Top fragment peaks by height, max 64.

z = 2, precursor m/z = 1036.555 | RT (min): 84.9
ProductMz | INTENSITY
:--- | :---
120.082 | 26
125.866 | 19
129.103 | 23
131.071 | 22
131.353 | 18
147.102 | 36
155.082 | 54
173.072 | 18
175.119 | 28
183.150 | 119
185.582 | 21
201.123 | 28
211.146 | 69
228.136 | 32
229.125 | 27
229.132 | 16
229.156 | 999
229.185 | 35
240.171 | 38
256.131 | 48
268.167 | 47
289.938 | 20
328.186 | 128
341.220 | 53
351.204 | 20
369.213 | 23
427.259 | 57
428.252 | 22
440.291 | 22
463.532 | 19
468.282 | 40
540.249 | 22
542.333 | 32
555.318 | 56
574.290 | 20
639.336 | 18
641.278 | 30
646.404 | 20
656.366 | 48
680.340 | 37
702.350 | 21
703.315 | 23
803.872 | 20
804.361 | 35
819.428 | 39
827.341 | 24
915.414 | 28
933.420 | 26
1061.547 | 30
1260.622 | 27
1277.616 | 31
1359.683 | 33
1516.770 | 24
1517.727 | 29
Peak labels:
ion	m/z
y2	229.156
b3	328.186
b4	427.259
b5	555.318
b6	656.366
b7	819.428
b9	1061.547
b11	1277.616
y2-H2O	211.146
b6-NH3	639.336
b14-NH3	1517.727
a2	201.123
int GP	155.082
int VQ	228.136
int TGP	256.131
int GPL	268.167
int TGPL	369.213
int VVQT	428.252
Potential peptides:
  LDVVQTYNQDTVTGPLVPL	0.90
Theoretical neutral mass: 2071.0837 Da
Bonds covered: 8 of 18
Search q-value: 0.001
From protein: Superoxide dismutase [Mn], mitochondrial (SOD2, P00447)
Taxon: Saccharomyces cerevisiae
Neutral mass: 2071.095 Da
Residues the ladder does not order: L1-V3, N8-Q9, D10-T11, V12-V17, P18-L19

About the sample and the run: The sample originates from Saccharomyces cerevisiae. The sample: material: mitochondria; genotype: wild type; method: Orbitrap Exploris 480, DDA positive mode. Protein cleavage by trypsin. Acquired with HCD fragmentation.